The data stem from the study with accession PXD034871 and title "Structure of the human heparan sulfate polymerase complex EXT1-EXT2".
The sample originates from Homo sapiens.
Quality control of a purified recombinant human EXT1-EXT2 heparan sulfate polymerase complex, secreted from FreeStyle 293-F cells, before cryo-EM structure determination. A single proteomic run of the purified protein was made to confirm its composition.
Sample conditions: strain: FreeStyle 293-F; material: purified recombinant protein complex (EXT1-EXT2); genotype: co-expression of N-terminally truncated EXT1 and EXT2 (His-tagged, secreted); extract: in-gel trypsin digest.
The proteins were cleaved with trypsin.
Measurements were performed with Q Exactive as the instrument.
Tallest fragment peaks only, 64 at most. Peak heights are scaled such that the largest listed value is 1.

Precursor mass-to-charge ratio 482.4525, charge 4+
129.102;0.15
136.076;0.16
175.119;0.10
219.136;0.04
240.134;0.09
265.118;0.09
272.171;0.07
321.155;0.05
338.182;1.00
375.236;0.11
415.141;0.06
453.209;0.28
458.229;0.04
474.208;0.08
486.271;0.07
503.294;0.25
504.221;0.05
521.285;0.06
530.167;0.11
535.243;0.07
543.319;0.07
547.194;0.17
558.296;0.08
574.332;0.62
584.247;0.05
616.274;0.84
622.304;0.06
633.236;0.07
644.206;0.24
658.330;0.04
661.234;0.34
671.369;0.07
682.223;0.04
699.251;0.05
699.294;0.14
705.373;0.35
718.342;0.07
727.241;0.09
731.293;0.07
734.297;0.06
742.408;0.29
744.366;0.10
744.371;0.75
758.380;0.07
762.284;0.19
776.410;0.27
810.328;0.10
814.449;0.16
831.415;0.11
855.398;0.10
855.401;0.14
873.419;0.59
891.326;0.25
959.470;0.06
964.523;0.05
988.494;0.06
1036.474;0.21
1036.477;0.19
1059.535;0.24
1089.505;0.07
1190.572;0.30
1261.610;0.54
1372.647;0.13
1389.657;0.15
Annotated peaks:
136.076,immonium Y
175.119,y1
321.155,y2-17
338.182,y2
415.141,b3-17
453.209,y3
530.167,b4-17
547.194,b4
616.274,y4
644.206,b5-17
661.234,b5
744.366,y5
762.284,b6
855.401,y6-18
891.326,b7
1036.474,y7
Peptide: C(cam)DRDNTEYEKYDYR
Confidence: 99%
Theoretical neutral mass: 1925.7850 Da
Intensity explained: 37%
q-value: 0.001
Species: Homo sapiens